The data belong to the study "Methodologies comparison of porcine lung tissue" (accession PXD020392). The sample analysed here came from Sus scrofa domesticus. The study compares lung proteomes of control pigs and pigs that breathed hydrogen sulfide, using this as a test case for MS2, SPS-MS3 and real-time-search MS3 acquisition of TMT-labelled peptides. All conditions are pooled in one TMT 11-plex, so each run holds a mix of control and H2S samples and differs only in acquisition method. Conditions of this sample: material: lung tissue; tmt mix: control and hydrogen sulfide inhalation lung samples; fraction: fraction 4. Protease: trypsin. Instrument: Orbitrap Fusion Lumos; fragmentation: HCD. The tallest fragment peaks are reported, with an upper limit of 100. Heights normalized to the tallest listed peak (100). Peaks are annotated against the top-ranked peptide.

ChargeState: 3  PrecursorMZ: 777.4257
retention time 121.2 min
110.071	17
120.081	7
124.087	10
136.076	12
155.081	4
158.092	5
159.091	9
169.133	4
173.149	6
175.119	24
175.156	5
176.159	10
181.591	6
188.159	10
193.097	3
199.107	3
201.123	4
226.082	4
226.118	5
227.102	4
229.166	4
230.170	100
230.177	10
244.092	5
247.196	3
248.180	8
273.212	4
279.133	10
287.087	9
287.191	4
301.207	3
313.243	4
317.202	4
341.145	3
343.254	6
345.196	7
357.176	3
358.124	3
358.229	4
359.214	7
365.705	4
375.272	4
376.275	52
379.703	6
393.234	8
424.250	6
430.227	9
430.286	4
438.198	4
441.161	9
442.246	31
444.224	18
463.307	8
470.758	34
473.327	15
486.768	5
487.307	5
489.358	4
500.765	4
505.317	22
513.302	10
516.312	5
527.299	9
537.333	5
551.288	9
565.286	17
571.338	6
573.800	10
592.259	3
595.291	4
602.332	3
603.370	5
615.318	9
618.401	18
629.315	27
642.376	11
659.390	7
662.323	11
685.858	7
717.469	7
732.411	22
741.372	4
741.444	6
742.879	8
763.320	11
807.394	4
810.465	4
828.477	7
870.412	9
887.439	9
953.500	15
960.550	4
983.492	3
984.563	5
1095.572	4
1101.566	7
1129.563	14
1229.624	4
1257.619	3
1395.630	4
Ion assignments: 230.170 = intact tag | 357.176 = int(LNE) | 376.275 = y1 | 379.703 = b4++ | 444.224 = b5++ | 487.307 = y2-H2O | 500.765 = b6++ | 505.317 = y2 | 565.286 = b7++ | 618.401 = y3 | 629.315 = b8++ | 685.858 = b9++ | 717.469 = y4 | 741.372 = b4-NH3 | 742.879 = b10++ | 807.394 = b11++ | 870.412 = b5-NH3 | 887.439 = b5 | 960.550 = y6 | 983.492 = b6-NH3 | 1101.566 = a7 | 1129.563 = b7 | 1229.624 = a8 | 1257.619 = b8
Likeliest peptide: [TMT6plex]-NREEEIEQLNEVIEK[TMT6plex], probability 99%
Elemental formula: C94[13C]8H170N24[15N]2O35
Share of listed intensity explained: 38%
Cleavages seen: 11 of 14
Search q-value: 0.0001
Observed mass: 2329.255 Da
Order taken from the database: N1-E4